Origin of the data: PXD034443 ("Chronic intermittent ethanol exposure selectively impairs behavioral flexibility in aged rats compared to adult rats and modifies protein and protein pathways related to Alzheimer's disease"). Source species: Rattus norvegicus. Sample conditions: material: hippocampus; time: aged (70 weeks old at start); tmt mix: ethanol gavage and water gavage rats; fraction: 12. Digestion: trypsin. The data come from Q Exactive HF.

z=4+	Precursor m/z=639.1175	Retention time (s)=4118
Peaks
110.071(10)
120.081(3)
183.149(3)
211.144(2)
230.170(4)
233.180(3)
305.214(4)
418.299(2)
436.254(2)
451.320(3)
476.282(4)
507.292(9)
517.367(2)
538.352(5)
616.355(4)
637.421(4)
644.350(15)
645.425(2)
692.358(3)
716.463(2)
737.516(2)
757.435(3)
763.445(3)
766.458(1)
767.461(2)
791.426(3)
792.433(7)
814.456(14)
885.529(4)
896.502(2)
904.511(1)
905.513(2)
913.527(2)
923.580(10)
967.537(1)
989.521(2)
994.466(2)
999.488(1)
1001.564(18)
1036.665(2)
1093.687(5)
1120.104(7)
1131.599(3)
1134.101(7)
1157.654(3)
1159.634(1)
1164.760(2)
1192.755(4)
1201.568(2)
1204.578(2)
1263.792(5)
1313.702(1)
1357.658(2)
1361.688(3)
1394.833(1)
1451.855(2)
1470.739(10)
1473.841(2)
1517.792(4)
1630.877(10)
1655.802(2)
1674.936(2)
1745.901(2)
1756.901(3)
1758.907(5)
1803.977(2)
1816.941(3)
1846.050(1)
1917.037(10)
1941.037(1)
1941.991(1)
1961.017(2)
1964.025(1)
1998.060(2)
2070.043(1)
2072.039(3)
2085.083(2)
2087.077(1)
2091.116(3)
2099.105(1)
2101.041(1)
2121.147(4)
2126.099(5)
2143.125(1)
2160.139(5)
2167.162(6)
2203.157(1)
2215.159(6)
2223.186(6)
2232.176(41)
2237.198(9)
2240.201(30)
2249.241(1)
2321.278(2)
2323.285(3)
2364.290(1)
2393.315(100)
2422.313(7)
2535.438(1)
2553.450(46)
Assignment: [+304.2071]-K[+304.2071]ADIGVAMGIAGSDVSK[+304.2071] and a sodium ion in place of a proton (+21.982 Da), position not fixed by the fragments, probability 40% / something unlisted, probability 60%
Precursor neutral mass: 2552.441 Da
Peak annotations: y1 = 451.320, y2 = 538.352, y3 = 637.421, y7 = 989.521, y9 = 1159.634, y13 = 1517.792, y14 = 1630.877, y15 = 1745.901, y16 = 1816.941, b1 = 737.516, b3 = 923.580, b4 = 1036.665, b5 = 1093.687, b6 = 1192.755, b7 = 1263.792, b8 = 1394.833, b9 = 1451.855, b14 = 1917.037, a6 = 1164.760, precursor = 2553.450, tag ion = 305.214